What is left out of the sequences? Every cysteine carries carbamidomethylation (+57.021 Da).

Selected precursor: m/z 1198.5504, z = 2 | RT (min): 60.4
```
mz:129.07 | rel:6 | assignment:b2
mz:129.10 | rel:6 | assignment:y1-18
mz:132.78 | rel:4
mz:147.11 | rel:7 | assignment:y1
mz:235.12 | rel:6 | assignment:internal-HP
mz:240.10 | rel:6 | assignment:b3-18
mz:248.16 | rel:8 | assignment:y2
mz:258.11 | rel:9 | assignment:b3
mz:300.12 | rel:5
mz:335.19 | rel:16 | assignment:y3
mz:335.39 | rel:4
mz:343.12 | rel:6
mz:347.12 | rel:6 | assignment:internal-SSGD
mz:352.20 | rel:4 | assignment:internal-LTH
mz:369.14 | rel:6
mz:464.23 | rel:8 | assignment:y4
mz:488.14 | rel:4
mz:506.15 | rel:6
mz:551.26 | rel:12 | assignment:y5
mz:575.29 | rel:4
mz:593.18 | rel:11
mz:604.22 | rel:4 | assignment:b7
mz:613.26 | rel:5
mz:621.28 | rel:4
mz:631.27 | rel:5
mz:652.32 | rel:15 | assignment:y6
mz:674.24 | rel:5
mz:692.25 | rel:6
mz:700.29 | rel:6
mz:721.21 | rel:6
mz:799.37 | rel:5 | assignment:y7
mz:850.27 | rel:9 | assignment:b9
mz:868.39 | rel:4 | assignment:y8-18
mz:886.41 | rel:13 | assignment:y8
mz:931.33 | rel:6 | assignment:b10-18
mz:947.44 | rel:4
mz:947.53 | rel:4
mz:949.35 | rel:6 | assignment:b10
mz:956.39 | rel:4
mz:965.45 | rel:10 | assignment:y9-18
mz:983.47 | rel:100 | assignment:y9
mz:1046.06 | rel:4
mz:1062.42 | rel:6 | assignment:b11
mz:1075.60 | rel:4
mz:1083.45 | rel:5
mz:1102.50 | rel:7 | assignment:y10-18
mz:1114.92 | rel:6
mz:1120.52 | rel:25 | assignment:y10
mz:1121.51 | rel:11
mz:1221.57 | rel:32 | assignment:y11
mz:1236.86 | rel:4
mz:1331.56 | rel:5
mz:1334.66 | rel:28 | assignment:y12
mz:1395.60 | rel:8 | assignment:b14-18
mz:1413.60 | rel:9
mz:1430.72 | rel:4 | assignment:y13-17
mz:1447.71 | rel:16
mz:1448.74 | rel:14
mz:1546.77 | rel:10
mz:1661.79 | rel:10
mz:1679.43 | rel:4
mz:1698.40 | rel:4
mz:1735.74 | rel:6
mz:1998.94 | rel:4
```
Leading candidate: GAESSGDMDVLLTHPSFTSESTK
Certainty: 0.99
Modifications: none | Monoisotopic mass: 2395.0849 Da | Protein: DNA polymerase beta (POLB, P06746) | Observed mass: 2395.086 Da | Order not fixed by the main ion series: G1-A2, S4-D7, M8-D9

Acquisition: Organism(s): Homo sapiens. Sample conditions: clinical group: histologically normal; time: adult; material: retina; extract: basic reversed-phase peptide fractionation; method: basic reversed-phase fractionation, LTQ Orbitrap Elite; fraction: 08. The sample was digested using trypsin. Fragmentation: HCD.